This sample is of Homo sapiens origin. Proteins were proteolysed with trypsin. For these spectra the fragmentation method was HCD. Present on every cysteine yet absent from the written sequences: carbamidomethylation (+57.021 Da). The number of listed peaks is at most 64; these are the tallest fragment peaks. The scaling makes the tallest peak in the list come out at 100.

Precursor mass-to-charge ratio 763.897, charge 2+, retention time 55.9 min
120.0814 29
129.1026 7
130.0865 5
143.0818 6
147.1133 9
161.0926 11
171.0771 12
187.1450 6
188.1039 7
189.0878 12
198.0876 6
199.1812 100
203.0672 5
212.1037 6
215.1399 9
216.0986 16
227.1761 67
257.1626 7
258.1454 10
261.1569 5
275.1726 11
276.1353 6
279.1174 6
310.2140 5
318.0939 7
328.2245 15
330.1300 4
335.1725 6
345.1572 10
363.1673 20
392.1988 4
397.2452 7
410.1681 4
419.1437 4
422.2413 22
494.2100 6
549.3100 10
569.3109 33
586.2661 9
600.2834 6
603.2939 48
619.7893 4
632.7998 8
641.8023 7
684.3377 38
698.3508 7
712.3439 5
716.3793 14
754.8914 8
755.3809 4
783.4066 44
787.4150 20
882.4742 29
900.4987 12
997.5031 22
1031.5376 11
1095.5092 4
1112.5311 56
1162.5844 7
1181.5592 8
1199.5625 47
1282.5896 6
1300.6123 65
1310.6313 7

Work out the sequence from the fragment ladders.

The precursor ion at m/z 763.897 carries charge 2+, so its neutral mass is 1525.779 Da.

For the y series, read from the C-terminus and start from water plus a proton (19.018):
y1 147.1133: +128.0955 = K
y2 275.1726: +128.0593 = Q
y3 422.2413: +147.0687 = F
y4 569.3109: +147.0696 = F
y5 684.3377: +115.0268 = D
y6 783.4066: +99.0689 = V
y7 882.4742: +99.0676 = V
y8 997.5031: +115.0289 = D
y9 1112.5311: +115.0280 = a gap consistent with D
y10 1199.5625: +87.0314 = S
y11 1300.6123: +101.0498 = T
Mass difference, last y ion to MH+: 226.17 = a gap consistent with L/I + L/I

Start at 1.007 (a proton) and follow the b series from the N-terminus:
b2 227.1761: +226.1688 = a gap consistent with L/I + L/I
b3 328.2245: +101.0484 = T

These singly charged ions give only part of the sequence: (226.1688 Da)TS(115.0280 Da)DVVDFFQK.

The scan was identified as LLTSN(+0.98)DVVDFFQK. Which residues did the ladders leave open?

LL accounts for the 226.1688 gap (calc. 226.168).
N(+0.98) accounts for the 115.0280 gap (calc. 115.027).
Its calculated mass is 1525.766 Da, and the precursor gives 1525.779.

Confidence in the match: firm
Matched peaks: 120.0814 is immonium F, 129.1026 is y1-H2O, 130.0865 is y1-NH3, 147.1133 is y1, 161.0926 is internal-TS-CO, 171.0771 is internal-TS-H2O, 187.1450 is internal-LT-CO, 189.0878 is internal-TS, 199.1812 is a2, 203.0672 is internal-SN(+0.98), 215.1399 is internal-LT, 227.1761 is b2, 257.1626 is y2-H2O, 258.1454 is y2-NH3, 275.1726 is y2, 276.1353 is internal-FQ, 310.2140 is b3-H2O, 318.0939 is internal-SN(+0.98)D, 328.2245 is b3, 330.1300 is internal-N(+0.98)DV, 397.2452 is b4-H2O, 419.1437 is internal-TSN(+0.98)D, 422.2413 is y3, 569.3109 is y4, 600.2834 is y10^2+, 641.8023 is y11-H2O^2+, 684.3377 is y5, 698.3508 is y12-H2O^2+, 754.8914 is prec-H2O^2+, 755.3809 is prec-NH3^2+, 783.4066 is y6, 882.4742 is y7, 997.5031 is y8, 1095.5092 is y9-NH3, 1112.5311 is y9, 1181.5592 is y10-H2O, 1199.5625 is y10, 1282.5896 is y11-H2O, 1300.6123 is y11
Likely co-fragmented peptide: NTFMMIALPNMNK (2+), giving 216.0986 is b2, 261.1569 is y2, 363.1673 is b3, 392.1988 is y3, 494.2100 is b4, 603.2939 is y5, 716.3793 is y6, 787.4150 is y7, 900.4987 is y8, 1031.5376 is y9, 1162.5844 is y10